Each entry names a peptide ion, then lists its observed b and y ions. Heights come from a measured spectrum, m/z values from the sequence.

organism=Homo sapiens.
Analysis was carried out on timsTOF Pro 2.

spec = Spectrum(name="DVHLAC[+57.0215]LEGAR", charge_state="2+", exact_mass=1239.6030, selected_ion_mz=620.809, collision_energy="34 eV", data=[(303.178,752,"y3"),(352.162,429,"b3"),(465.246,404,"b4"),(536.283,515,"b5"),(545.304,459,"y5"),(696.313,267,"b6"),(705.335,555,"y6"),(776.372,999,"y7"),(889.456,747,"y8")])

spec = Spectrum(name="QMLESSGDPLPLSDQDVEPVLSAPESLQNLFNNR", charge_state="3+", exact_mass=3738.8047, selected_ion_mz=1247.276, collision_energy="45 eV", data=[(260.106,343,"b2"),(373.190,116,"b3"),(403.205,729,"y3"),(550.273,454,"y4"),(553.291,55,"y9++"),(589.265,570,"b5"),(666.339,674,"y11++"),(701.857,564,"y12++"),(777.400,539,"y6"),(801.915,999,"y14++"),(848.345,454,"b8"),(899.976,625,"y16++"),(905.459,282,"y7"),(964.497,368,"y17++"),(1058.482,564,"b10"),(1105.575,380,"y9"),(1236.604,202,"y22++"),(1268.619,257,"b12"),(1331.670,496,"y11"),(1341.672,447,"y24++"),(1602.823,496,"y14")])

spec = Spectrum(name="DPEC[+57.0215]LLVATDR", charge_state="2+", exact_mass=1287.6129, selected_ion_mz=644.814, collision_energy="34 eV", data=[(342.130,425,"b3"),(391.194,292,"y3"),(462.231,369,"y4"),(502.160,999,"b4"),(561.299,323,"y5"),(615.244,374,"b5"),(674.383,374,"y6"),(787.467,302,"y7"),(947.498,502,"y8"),(1076.541,236,"y9")])

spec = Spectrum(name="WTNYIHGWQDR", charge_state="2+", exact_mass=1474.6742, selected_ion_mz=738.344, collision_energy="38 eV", data=[(288.134,181,"b2"),(402.177,297,"b3"),(418.204,525,"y3"),(565.241,351,"b4"),(604.284,322,"y4"),(661.305,999,"y5"),(678.325,315,"b5"),(798.364,739,"y6"),(815.383,185,"b6"),(872.405,362,"b7"),(911.448,130,"y7"),(1074.512,423,"y8"),(1188.554,134,"y9")])

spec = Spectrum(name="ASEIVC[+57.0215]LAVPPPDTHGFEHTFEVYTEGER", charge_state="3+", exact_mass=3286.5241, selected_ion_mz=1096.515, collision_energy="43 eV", data=[(401.203,518,"b4"),(500.271,192,"b5"),(591.273,381,"y5"),(773.386,264,"b7"),(844.423,215,"b8"),(943.492,160,"b9"),(1075.974,322,"y18++"),(1173.027,999,"y20++"),(1258.080,169,"y22++")])

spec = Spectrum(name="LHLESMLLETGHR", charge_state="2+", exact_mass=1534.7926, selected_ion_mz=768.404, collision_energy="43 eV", data=[(251.150,560,"b2"),(364.234,618,"b3"),(470.247,704,"y4"),(580.309,335,"b5"),(599.290,352,"y5"),(711.349,294,"b6"),(712.374,999,"y6"),(824.433,115,"b7"),(825.458,508,"y7"),(956.498,231,"y8"),(1043.530,121,"y9"),(1172.573,52,"y10"),(1285.657,179,"y11")])

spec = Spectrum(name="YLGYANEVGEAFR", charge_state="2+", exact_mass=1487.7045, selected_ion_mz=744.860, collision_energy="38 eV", data=[(322.187,420,"y2"),(334.176,630,"b3"),(393.224,717,"y3"),(522.267,181,"y4"),(568.277,492,"b5"),(579.289,492,"y5"),(678.357,999,"y6"),(682.320,608,"b6"),(921.442,630,"y8"),(992.480,956,"y9"),(1212.564,652,"y11")])

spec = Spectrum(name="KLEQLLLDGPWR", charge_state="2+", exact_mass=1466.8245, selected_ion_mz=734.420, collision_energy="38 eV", data=[(371.229,779,"b3"),(458.251,59,"y3"),(515.273,999,"y4"),(612.372,348,"b5"),(630.299,460,"y5"),(725.456,358,"b6"),(743.383,769,"y6"),(856.468,279,"y7"),(953.567,485,"b8"),(969.552,392,"y8"),(1097.610,514,"y9"),(1107.641,269,"b10"),(1226.653,387,"y10"),(1339.737,426,"y11")])

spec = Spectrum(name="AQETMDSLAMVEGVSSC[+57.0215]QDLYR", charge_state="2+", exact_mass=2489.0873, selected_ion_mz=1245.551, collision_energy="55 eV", data=[(430.193,522,"b4"),(451.266,641,"y3"),(561.234,455,"b5"),(566.293,999,"y4"),(763.293,805,"b7"),(854.383,753,"y6"),(876.377,515,"b8"),(947.414,858,"b9"),(1028.447,902,"y8"),(1078.454,186,"b10"),(1127.515,164,"y9"),(1184.536,142,"y10"),(1306.565,350,"b12"),(1412.647,209,"y12")])

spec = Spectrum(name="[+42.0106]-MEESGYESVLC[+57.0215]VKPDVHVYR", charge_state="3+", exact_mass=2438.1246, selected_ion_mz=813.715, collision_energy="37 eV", data=[(303.101,502,"b2"),(432.144,539,"b3"),(437.251,539,"y3"),(507.280,999,"y8++"),(519.176,570,"b4"),(574.310,398,"y4"),(636.830,706,"y10++"),(673.378,528,"y5"),(693.372,659,"y11++"),(739.260,251,"b6"),(742.906,732,"y12++"),(786.422,601,"y13++"),(788.405,324,"y6"),(850.943,899,"y14++"),(885.458,225,"y7"),(932.475,983,"y15++"),(960.985,586,"y16++"),(1004.501,319,"y17++"),(1013.553,502,"y8"),(1069.023,580,"y18++"),(1112.621,209,"y9"),(1133.544,664,"y19++"),(1272.652,303,"y10")])

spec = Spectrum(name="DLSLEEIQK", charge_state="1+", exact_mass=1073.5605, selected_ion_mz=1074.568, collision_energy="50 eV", data=[(429.234,533,"b4"),(517.298,638,"y4"),(558.277,545,"b5"),(646.341,509,"y5"),(687.320,999,"b6"),(800.404,496,"b7"),(846.457,472,"y7")])

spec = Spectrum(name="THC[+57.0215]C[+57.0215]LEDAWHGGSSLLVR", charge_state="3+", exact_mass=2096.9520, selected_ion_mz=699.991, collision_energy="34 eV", data=[(239.114,489,"b2"),(399.145,288,"b3"),(463.264,867,"y9++"),(556.304,214,"y10++"),(559.175,551,"b4"),(587.388,579,"y5"),(591.823,386,"y11++"),(649.336,399,"y12++"),(655.756,428,"b10++"),(674.420,169,"y6"),(684.266,542,"b11++"),(713.857,440,"y13++"),(731.441,390,"y7"),(770.399,444,"y14++"),(788.462,440,"y8"),(850.415,411,"y15++"),(916.329,386,"b7"),(925.521,312,"y9"),(930.430,999,"y16++"),(987.366,243,"b8"),(1111.601,226,"y10"),(1173.445,288,"b9")])

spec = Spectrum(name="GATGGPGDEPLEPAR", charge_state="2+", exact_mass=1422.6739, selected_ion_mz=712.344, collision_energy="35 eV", data=[(246.156,999,"y2"),(343.209,530,"y3"),(498.231,263,"b7"),(682.388,685,"y6"),(742.300,376,"b9"),(811.431,587,"y7"),(926.458,515,"y8"),(983.479,525,"y9"),(1080.532,417,"y10"),(1081.480,551,"b12"),(1194.575,540,"y12")])

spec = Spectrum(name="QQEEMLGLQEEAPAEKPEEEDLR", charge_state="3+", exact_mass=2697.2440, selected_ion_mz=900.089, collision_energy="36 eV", data=[(257.124,563,"b2"),(288.203,466,"y2"),(386.167,319,"b3"),(403.230,275,"y3"),(508.256,473,"y8++"),(515.210,322,"b4"),(646.250,506,"b5"),(656.823,999,"y11++"),(661.315,302,"y5"),(692.341,422,"y12++"),(756.862,319,"y13++"),(759.334,322,"b6"),(790.358,550,"y6"),(816.356,278,"b7"),(821.384,218,"y14++"),(885.413,684,"y15++"),(887.411,372,"y7"),(929.440,409,"b8"),(941.955,392,"y16++"),(970.466,828,"y17++"),(1015.505,151,"y8"),(1027.008,107,"y18++"),(1092.528,271,"y19++"),(1157.049,251,"y20++"),(1206.031,255,"b21++"),(1215.585,319,"y10"),(1221.571,500,"y21++"),(1312.638,168,"y11"),(1383.675,168,"y12"),(1386.621,181,"b12")])